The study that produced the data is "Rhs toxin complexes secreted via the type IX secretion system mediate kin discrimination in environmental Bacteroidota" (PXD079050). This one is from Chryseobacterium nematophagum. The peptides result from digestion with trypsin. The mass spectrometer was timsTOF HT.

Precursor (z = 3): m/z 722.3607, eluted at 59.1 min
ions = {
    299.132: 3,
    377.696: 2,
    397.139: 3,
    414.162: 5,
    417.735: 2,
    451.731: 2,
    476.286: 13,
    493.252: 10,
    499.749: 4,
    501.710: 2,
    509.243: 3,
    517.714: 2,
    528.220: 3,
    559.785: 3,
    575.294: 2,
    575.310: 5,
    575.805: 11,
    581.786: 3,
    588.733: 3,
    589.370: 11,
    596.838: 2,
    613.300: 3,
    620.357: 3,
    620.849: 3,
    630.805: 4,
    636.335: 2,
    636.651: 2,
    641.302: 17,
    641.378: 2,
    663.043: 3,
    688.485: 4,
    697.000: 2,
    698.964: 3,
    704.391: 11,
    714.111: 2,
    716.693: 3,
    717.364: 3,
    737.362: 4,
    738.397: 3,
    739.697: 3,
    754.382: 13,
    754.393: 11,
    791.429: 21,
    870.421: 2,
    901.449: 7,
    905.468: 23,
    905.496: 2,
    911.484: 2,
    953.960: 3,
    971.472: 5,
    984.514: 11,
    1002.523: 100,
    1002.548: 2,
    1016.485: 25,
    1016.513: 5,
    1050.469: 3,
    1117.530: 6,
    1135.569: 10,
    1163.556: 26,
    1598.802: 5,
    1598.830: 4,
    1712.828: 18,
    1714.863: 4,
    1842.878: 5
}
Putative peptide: NEHFLIFN[+0.9840]FPNSDISLTR [confident]
Modified residues: deamidation on N8; Precursor mass error: +0.6 ppm; Share of listed intensity explained: 67%; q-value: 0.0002; Organism: Chryseobacterium nematophagum; Measured neutral mass: 2164.060 Da; Order taken from the database: N1-F4, S15-R18
Explained peaks:
y4 476.286
y5 589.370
y6 704.391
y7 791.429
y8 905.468
y9 1002.523
y10²⁺ 575.294
b4 528.220
b5 641.302
b6 754.393
b6²⁺ 377.696
b7 901.449
b8 1016.485
b9 1163.556
b10²⁺ 630.805
y9-H2O 984.514
y9-NH3²⁺ 493.252
y13-NH3²⁺ 754.382
b6-NH3 737.362
b8-H2O²⁺ 499.749
prec-NH3³⁺ 716.693
int(PNSD) 414.162